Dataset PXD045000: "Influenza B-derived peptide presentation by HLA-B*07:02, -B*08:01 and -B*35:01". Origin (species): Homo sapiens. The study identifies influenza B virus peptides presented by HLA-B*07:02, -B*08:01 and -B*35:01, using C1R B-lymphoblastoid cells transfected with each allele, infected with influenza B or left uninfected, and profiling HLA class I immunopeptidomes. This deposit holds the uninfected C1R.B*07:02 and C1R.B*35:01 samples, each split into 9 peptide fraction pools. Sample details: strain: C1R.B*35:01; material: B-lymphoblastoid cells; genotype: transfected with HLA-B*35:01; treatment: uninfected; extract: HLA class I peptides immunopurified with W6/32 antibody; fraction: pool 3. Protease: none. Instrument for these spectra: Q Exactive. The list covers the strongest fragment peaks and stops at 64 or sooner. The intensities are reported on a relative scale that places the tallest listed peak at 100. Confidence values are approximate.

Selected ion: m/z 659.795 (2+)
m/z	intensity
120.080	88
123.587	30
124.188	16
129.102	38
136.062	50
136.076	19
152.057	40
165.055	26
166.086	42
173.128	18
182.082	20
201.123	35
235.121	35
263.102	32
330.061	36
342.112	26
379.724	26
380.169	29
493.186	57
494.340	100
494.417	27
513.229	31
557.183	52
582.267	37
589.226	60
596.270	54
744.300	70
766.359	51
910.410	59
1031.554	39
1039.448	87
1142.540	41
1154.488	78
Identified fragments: 166.086 y1 +F; 235.121 b2 +HP; 582.267 b5 +YPS; 766.359 b7 +PS; 910.410 b9 +SG; 1039.448 b10 +E; 263.102 y2-NH3; 380.169 b3-H2O; 513.229 PSPSSG internal; 120.080 immonium F; 136.076 immonium Y
Best candidate: HPYPSPSSGENF
Certainty: 99%
Molecular formula: C59H79N15O20
Monoisotopic mass: 1317.5626 Da
Observed mass: 1317.575 Da